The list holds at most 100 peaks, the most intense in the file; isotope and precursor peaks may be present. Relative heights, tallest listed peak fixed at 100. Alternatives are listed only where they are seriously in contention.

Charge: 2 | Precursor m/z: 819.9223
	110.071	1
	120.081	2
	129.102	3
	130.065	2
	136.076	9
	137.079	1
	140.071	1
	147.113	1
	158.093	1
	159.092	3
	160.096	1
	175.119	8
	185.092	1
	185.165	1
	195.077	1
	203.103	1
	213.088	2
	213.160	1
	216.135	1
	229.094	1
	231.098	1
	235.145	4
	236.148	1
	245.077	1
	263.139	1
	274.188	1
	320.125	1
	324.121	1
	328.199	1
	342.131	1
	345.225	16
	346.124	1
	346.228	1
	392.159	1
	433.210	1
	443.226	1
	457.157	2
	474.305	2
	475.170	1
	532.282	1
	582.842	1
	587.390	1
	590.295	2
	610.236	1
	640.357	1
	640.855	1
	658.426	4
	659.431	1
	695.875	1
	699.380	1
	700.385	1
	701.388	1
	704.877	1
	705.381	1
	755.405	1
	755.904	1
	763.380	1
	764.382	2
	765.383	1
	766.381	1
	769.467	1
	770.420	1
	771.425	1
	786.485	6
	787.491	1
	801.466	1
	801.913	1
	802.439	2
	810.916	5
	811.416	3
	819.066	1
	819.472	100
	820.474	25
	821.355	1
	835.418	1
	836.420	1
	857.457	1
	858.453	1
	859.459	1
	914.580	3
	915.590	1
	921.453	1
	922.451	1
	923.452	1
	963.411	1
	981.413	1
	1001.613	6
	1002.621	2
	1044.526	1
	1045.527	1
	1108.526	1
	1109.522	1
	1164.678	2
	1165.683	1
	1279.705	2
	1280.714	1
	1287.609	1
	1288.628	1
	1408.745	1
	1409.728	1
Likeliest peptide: ETEDYSKQALSLVR
Match confidence: very high, 99%
Chemical formula: C70H115N19O26 | Bonds covered: 12 of 13 | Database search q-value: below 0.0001 | Organism: Homo sapiens | Precursor neutral mass: 1637.830 Da
Matched peaks: y1 175.12; y2 274.19; y4 474.31; y5 587.39; y6 658.43; y7 786.49; y8 914.58; y9 1001.61; y10 1164.68; y10++ 582.84; y11 1279.71; y11++ 640.36; y12 1408.75; y12++ 704.88; y13++ 755.41; b2 231.10; b4 475.17; b8 981.41; y1-NH3 158.09; y12-H2O++ 695.88; b2-H2O 213.09; b3-H2O 342.13; b4-H2O 457.16; b8-H2O 963.41; a2 203.10; precursor-H2O++ 810.92; int(LV-CO) 185.17; int(LV) 213.16; int(SK) 216.14; int(ED) 245.08; int(KQA) 328.20; int(TED) 346.12; Y immonium 136.08; Y immonium isotope 137.08; y11++ isotope 640.86; y6 isotope 659.43; y12++ isotope 705.38; y13++ isotope 755.90; y7 isotope 787.49; precursor-H2O++ isotope 811.42; y8 isotope 915.59; y9 isotope 1002.62; y10 isotope 1165.68; y11 isotope 1280.71

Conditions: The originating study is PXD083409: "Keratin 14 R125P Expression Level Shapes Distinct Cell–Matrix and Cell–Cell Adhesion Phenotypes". Organism of origin: Homo sapiens. Conditions of this sample: material: integrin adhesion complexes from keratinocytes; time: 72 h culture; extract: DTBP-crosslinked integrin adhesion complex isolation, in-gel trypsin digestion. The protease used was trypsin. Instrument: Q Exactive HF.